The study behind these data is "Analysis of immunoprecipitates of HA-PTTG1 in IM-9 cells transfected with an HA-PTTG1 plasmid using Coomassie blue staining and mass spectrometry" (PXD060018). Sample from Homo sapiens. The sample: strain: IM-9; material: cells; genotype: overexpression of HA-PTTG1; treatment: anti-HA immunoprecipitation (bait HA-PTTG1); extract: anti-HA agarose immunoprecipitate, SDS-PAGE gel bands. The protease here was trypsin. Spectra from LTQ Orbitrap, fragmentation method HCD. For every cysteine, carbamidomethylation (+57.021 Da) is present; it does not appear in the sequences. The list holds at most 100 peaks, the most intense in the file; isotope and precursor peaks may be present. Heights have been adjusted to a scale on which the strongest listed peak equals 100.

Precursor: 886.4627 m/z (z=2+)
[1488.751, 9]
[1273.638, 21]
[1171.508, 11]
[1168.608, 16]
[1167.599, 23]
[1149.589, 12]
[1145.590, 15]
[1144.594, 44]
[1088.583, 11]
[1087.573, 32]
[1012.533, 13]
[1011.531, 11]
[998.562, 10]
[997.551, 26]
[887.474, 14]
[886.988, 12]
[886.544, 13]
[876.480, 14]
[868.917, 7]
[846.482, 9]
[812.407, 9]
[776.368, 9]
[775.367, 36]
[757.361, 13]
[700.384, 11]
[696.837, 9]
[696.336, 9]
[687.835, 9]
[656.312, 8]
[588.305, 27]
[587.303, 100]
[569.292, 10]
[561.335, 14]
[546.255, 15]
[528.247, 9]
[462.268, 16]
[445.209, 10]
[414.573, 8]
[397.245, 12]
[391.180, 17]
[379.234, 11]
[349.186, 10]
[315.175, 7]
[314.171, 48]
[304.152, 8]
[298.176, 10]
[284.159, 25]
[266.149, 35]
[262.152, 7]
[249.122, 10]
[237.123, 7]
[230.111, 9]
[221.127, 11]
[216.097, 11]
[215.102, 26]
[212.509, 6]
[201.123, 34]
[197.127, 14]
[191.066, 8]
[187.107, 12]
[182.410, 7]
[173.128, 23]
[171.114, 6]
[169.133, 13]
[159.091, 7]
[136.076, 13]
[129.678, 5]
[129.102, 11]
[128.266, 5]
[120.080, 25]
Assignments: [(191.066, "y(2) +GD"), (304.152, "y(3) +L"), (391.180, "y(4) +S"), (587.303, "y(6) +PV"), (700.384, "y(7) +L"), (997.551, "y(10) +PLS"), (215.102, "b(2) +DV"), (314.171, "b(3) +V"), (445.209, "b(4) +M"), (546.255, "b(5) +T"), (775.367, "b(7) +QT"), (569.292, "y(6)-H2O"), (528.247, "b(5)-H2O"), (656.312, "b(6)-H2O"), (757.361, "b(7)-H2O"), (1167.599, "b(11)-H2O"), (187.107, "a(2)"), (266.149, "int PVS-H2O"), (284.159, "int PVS"), (298.176, "int PLS"), (397.245, "int SLPV"), (315.175, "b(3) isotope"), (588.305, "y(6) isotope"), (776.368, "b(7) isotope"), (998.562, "y(10) isotope"), (1168.608, "b(11)-H2O isotope")]
Best hit: DVVMTQTPLSLPVSLGD
ID confidence: confident
Formula: C77H130N18O27S
Calculated monoisotopic mass: 1770.9074 Da
Precursor mass error: +2.0 ppm
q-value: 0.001
Precursor neutral mass: 1770.911 Da
Order not shown by the fragments: D1-V2, Q6-T7, P8-S10, P12-V13, G16-D17